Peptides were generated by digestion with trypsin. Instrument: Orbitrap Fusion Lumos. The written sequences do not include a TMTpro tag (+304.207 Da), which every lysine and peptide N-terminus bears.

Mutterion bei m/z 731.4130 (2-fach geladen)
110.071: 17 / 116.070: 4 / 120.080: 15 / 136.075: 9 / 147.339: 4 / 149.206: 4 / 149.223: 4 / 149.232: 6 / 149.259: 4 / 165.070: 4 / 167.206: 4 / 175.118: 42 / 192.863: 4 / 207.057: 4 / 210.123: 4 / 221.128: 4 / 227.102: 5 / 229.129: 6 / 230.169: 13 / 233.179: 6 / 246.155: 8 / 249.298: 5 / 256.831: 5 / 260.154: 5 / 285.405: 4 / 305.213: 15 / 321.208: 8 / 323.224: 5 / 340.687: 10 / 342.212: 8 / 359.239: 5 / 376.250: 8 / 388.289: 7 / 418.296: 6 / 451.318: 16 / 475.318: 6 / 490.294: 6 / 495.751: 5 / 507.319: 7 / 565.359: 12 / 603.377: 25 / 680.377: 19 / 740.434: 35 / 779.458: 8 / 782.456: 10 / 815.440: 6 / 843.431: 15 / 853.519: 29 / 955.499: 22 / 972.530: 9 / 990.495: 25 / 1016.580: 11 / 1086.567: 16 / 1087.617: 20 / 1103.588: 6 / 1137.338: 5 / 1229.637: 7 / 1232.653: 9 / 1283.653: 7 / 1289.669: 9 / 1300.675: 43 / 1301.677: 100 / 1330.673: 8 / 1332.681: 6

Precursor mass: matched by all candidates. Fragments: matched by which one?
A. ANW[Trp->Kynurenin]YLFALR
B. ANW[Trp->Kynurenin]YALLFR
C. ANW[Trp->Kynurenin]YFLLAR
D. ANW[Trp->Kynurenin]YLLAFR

Select C (ANW[Trp->Kynurenin]YFLLAR).

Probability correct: 90%
Assigned peaks:
120.080 → imm. F
136.075 → imm. Y
175.118 → y1
229.129 → y2-NH3
246.155 → y2
305.213 → cleaved tag
342.212 → y3-NH3
359.239 → y3
376.250 → b1
490.294 → b2
680.377 → b3
782.456 → y6
815.440 → a4
843.431 → b4
955.499 → y7-NH3
972.530 → y7
990.495 → b5
1086.567 → y8
1103.588 → b6